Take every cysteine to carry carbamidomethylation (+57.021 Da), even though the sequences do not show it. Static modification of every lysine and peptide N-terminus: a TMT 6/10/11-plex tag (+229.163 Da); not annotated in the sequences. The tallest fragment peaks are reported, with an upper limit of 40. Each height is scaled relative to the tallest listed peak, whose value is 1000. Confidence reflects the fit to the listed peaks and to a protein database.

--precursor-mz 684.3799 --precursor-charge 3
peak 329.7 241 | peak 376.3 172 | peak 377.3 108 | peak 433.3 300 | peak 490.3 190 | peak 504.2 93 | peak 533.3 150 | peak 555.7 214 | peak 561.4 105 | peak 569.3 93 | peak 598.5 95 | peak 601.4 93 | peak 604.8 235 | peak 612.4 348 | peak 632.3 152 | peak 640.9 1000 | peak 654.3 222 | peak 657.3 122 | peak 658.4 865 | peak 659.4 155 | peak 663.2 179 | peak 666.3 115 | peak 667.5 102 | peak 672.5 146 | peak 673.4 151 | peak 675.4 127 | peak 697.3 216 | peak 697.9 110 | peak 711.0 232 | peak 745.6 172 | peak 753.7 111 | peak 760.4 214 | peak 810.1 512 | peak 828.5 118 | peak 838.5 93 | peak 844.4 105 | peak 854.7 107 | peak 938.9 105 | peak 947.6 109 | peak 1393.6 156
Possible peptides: {"AYEQLGQRAFGPAGK": 0.15, "GGSNLIPLEGLLPCT[Formyl]PR": 0.15}
Precursor neutral mass: 2050.118 Da
Fragment matches, taking the likeliest candidate: y5 (658.4); b13²⁺ (810.1); y2 (433.3); y5²⁺ (329.7); b10²⁺ (697.3); y1 (376.3); b10 (1393.6); y5 isotope (659.4); y11²⁺ (666.3); b14²⁺ (838.5); y3 (504.2); y4 (601.4)

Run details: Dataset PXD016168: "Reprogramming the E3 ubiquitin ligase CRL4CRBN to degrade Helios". This one is from Homo sapiens. Conditions of this sample: run type: fraction series; strain: Jurkat; material: cells; health: T-cell acute lymphoblastic leukemia cell line; time: 4 hours; tmt channels: vehicle (DMSO) x3, ALV1 1 µM, ALV2 1 µM; fraction: 4. Digestion protease: trypsin. MS2 spectra: CID, acquired on Orbitrap Fusion Lumos. The fragment scans are low resolution (about ±0.5 m/z).